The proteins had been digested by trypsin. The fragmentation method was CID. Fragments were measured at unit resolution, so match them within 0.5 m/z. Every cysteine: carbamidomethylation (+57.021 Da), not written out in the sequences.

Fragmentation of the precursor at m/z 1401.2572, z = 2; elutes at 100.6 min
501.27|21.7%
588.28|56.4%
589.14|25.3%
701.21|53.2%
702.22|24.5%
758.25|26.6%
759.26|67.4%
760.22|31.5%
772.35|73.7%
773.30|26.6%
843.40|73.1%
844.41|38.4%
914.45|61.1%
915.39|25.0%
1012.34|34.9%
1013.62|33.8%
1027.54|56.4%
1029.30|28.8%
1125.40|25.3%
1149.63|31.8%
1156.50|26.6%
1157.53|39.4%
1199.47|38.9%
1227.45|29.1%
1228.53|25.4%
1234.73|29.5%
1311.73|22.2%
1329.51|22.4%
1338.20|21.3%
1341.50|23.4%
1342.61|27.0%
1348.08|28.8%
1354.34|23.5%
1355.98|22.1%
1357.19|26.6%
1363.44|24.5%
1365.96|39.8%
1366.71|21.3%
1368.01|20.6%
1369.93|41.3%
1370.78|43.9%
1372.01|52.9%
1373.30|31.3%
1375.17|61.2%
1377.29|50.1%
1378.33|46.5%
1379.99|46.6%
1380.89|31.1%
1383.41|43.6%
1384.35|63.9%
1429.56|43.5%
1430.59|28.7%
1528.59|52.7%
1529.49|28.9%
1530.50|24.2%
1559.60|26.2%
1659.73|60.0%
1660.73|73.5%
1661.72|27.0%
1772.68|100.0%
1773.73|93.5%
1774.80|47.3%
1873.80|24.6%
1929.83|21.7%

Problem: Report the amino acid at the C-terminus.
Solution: Residue: arginine (R).

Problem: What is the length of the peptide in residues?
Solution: Residue count: 29.

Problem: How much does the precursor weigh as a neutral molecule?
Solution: It is 2800.500 Da, since (m/z − 1.00728) × 2 gives that value.

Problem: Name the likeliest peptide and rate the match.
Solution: YGIAVGNTPGVLTETTAELAAALSLAAAR
Chance of being right: 99%

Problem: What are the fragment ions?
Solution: 501.27 y5 | 588.28 y6 | 589.14 y6 M+1 | 701.21 y7 | 702.22 y7 M+1 | 758.25 b8-H2O | 759.26 b8-NH3 | 760.22 b8-NH3 M+1 | 772.35 y8 | 773.30 y8 M+1 | 843.40 y9 | 844.41 y9 M+1 | 914.45 y10 | 915.39 y10 M+1 | 1012.34 b11-NH3 | 1013.62 y21(2+) | 1027.54 y11 | 1029.30 b11 | 1125.40 b12-NH3 | 1149.63 y24(2+) | 1156.50 y12 | 1234.73 y26(2+) | 1429.56 y15 | 1430.59 y15 M+1 | 1659.73 y17 | 1660.73 y17 M+1 | 1772.68 y18 | 1773.73 y18 M+1